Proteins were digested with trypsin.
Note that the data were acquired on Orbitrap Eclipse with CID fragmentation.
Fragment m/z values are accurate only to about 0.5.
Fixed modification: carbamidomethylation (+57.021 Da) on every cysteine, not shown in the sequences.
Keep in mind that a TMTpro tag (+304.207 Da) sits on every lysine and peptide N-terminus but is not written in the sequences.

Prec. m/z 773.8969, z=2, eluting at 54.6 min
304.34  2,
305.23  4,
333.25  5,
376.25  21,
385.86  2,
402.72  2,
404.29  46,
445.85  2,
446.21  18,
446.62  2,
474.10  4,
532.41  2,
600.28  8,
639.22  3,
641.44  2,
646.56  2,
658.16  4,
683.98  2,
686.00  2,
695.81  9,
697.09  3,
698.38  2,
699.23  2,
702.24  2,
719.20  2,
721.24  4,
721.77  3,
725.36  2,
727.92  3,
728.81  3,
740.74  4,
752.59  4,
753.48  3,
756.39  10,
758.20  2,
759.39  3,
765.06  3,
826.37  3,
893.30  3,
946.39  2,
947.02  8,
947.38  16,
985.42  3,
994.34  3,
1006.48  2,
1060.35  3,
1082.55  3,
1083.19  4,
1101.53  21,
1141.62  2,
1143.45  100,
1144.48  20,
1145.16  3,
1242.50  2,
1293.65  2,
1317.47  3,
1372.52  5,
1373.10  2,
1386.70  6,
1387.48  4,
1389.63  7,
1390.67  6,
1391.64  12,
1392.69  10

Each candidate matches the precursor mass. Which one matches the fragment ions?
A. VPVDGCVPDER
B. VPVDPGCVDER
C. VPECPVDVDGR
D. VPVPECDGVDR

Which one? D, VPVPECDGVDR.

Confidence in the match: 99%
Annotated peaks: 376.25 (a1), 404.29 (b1), 446.21 (y4), 474.10 (y8^2+), 600.28 (b3), 721.24 (y6), 826.37 (b5), 947.38 (y8), 1101.53 (b7), 1143.45 (y10), 1144.48 (y10 13C), 1372.52 (b10)